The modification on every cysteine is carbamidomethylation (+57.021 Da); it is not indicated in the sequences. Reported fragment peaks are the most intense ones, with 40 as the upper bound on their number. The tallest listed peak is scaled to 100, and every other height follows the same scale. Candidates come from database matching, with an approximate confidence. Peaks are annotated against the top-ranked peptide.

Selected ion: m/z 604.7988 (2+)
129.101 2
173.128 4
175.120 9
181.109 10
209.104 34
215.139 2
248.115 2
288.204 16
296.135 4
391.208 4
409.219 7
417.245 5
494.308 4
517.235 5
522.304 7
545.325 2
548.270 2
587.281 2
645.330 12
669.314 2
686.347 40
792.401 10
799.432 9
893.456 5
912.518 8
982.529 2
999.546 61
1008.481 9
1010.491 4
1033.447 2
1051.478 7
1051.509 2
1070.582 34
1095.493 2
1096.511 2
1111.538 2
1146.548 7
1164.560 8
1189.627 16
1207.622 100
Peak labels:
175.120	y1 +R
288.204	y2 +L
645.330	y6
792.401	y7 +F
893.456	y8 +T
1008.481	y9 +D
1095.493	y10 +S
173.128	a2
Possible peptides: {"LSDTFNGADLR": "90%"}
Chemical formula: C51H81N15O19; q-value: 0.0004; Observed mass: 1207.583 Da; Order not fixed by the main ion series: N6-D9

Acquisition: Organisms in this study: Spodoptera frugiperda and Trichoplusia ni. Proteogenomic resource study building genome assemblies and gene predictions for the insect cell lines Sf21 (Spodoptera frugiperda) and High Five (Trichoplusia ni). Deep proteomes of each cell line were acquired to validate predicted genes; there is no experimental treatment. Sample conditions: strain: High Five; material: cells; extract: tryptic peptides, high pH reversed-phase prefractionated; method: MaxQuant Andromeda peak list, HCD FTMS. The proteins underwent trypsin digestion. Multiply charged fragments may be listed at their singly charged m/z, since the data were charge-deconvoluted.